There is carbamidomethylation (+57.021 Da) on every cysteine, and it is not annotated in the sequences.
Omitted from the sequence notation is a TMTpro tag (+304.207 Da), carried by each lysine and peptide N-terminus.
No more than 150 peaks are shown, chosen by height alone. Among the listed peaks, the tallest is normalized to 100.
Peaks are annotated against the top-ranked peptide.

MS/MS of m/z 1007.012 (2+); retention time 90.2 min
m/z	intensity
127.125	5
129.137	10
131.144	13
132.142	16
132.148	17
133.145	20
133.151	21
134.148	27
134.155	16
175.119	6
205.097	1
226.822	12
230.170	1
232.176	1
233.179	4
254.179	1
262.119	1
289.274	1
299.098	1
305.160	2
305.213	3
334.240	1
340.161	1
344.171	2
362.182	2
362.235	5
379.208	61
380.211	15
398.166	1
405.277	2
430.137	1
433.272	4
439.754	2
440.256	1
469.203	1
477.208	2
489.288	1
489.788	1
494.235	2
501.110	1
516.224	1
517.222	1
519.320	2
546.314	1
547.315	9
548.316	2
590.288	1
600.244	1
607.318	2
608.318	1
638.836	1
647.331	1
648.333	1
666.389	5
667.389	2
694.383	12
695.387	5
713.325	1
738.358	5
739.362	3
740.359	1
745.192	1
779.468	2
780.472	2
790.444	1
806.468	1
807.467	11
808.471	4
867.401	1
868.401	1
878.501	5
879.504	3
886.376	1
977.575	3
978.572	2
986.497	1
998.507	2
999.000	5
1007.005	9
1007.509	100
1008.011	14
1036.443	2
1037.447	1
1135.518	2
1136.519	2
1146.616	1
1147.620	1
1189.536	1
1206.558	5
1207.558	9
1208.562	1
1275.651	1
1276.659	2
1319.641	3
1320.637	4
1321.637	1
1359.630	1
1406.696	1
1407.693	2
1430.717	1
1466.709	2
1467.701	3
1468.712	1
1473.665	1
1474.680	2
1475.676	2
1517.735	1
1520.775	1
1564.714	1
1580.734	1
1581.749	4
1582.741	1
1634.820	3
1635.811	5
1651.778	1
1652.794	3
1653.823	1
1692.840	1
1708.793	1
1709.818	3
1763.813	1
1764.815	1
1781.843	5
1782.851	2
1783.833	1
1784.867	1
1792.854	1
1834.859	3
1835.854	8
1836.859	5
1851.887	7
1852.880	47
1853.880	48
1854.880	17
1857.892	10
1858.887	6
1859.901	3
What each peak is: no assignments
Putative peptide: unassigned
Neutral mass: 2012.009 Da

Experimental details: Proteins were cut into peptides with trypsin. Instrument = Orbitrap Fusion Lumos.